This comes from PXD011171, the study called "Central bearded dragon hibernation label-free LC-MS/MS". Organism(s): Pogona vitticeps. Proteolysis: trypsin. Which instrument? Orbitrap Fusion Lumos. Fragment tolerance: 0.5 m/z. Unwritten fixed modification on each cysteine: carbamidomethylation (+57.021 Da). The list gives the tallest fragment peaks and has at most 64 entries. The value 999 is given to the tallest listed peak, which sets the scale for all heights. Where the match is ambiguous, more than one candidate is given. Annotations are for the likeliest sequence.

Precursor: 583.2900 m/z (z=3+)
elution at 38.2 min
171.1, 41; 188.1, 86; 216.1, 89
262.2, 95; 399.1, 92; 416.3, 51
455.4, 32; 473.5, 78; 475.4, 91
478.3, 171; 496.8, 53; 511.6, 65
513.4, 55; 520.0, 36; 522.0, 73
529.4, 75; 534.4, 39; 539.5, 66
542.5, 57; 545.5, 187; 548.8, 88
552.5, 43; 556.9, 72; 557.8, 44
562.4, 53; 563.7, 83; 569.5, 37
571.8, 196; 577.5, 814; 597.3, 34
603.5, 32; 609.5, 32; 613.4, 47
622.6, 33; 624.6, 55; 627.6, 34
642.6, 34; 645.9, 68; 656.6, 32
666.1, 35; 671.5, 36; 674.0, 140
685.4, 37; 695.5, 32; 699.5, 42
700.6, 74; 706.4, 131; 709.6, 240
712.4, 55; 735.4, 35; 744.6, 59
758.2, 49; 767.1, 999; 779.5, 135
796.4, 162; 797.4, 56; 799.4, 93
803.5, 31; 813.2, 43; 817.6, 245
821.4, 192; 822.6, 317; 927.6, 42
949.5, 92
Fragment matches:
188.1 a2
216.1 b2
262.2 y2
475.4 y8++
478.3 y4
545.5 y15+++
674.0 y12++
706.4 y6
709.6 y13++
767.1 y14++
799.4 b8
803.5 y7-H2O
817.6 y15++
821.4 y7
927.6 b9
949.5 y8
Peptide call: NTDAVRAAKDEVSESR (99%)
Modifications: none
Molecular formula: C69H118N24O29
Calculated monoisotopic mass: 1746.8497 Da
Error: -0.8 ppm
Intensity explained: 43%
Backbone bonds with an ion: 9 of 15
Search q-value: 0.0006
Organism: Pogona vitticeps
Neutral mass: 1746.848 Da